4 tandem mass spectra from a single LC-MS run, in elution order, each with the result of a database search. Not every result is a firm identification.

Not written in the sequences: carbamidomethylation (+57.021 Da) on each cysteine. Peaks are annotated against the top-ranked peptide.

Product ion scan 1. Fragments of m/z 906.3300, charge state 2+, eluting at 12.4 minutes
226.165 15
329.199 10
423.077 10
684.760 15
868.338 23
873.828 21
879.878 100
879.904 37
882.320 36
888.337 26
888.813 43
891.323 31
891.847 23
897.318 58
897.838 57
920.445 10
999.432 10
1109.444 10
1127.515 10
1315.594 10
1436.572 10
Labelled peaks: none
ID: not identified

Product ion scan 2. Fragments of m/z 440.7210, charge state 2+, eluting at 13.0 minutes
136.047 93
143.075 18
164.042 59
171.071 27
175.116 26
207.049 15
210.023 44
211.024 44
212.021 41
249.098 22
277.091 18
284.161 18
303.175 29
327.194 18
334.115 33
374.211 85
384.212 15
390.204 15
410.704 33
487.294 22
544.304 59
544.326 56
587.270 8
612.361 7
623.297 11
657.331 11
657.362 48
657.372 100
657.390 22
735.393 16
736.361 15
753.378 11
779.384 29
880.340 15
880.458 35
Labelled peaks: none
ID: no peptide assigned

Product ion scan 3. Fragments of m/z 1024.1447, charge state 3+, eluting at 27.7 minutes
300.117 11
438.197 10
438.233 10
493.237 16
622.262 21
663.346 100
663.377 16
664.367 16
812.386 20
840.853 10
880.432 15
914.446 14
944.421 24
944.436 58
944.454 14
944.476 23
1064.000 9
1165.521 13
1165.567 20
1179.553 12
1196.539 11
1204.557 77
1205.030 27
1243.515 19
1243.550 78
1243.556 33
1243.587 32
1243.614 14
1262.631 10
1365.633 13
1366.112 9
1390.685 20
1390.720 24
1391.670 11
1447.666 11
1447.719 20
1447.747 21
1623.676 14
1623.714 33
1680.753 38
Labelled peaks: none
ID: no peptide assigned

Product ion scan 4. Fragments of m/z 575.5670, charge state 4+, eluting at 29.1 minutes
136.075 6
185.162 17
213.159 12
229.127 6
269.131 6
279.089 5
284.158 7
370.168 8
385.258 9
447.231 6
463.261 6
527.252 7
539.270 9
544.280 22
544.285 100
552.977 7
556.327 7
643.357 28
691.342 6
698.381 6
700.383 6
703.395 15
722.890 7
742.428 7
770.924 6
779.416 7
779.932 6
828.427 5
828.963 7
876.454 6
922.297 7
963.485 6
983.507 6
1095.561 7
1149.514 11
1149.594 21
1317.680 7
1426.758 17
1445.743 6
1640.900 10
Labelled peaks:
  136.075 Y immonium
  185.162 a2
  213.159 b2
  447.231 y4
  463.261 b4
  527.252 y5-NH3
  544.285 y5
  643.357 y6
  722.890 b14 2+
  742.428 y7
  770.924 b15-NH3 2+
  779.416 b15 2+
  828.963 b16 2+
  1426.758 b14-H2O
  1640.900 y16
ID: IVYSPVAGTRPSESIVVPGNTR (90%)
Matched intensity: 54%
Protein match: Collagen alpha-1(XII) chain (Col12a1, Q60847)

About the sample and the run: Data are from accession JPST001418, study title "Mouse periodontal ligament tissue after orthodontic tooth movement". The sample was taken from Mus musculus. Sample conditions: strain: C57BL/6J; material: periodontal ligament, mesial side (compression); treatment: none (contralateral control molar); time: 14 days. Proteolysis was carried out with trypsin. Mass spectrometer: TripleTOF 5600.